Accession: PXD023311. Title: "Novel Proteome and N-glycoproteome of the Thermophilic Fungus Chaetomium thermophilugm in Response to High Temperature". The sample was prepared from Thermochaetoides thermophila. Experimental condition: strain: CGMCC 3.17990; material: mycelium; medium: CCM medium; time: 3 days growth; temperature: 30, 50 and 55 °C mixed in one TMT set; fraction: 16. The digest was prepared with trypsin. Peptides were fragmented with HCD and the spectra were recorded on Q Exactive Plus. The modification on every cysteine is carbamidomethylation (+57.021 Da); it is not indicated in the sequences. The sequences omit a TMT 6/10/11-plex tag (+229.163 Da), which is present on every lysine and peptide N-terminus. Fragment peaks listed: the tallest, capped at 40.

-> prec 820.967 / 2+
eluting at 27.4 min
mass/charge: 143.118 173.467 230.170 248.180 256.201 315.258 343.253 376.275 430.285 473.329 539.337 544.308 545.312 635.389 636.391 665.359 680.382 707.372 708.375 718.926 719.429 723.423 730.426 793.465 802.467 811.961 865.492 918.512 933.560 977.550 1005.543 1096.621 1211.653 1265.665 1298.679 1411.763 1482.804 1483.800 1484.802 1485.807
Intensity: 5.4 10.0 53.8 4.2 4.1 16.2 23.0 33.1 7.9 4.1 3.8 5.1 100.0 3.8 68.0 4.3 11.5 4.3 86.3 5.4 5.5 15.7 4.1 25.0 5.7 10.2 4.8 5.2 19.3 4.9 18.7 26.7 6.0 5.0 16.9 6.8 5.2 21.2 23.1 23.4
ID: LSDYLPSPYK - confident
Mods: only the fixed ones; Monoisotopic mass: 1639.9227 Da; Share of listed intensity explained: 76%; Observed mass: 1639.919 Da
Peaks accounted for:
| m/z | ion |
|---|---|
| 545.312 | b3+ |
| 708.375 | b4+ |
| 636.391 | y3+ |
| 230.170 | intact tag |
| 376.275 | y1+ |
| 1096.621 | y7+ |
| 343.253 | b1+ |
| 933.560 | y6+ |
| 1005.543 | b7+ |
| 1298.679 | y9+ |
| 315.258 | a1+ |
| 723.423 | y4+ |
| 680.382 | a4+ |
| 811.961 | prec-H2O++ |
| 430.285 | b2+ |
| 1211.653 | y8+ |
| 802.467 | y5-H2O+ |
| 918.512 | b6+ |
| 1265.665 | b9+ |
| 977.550 | a7+ |
| 539.337 | y2+ |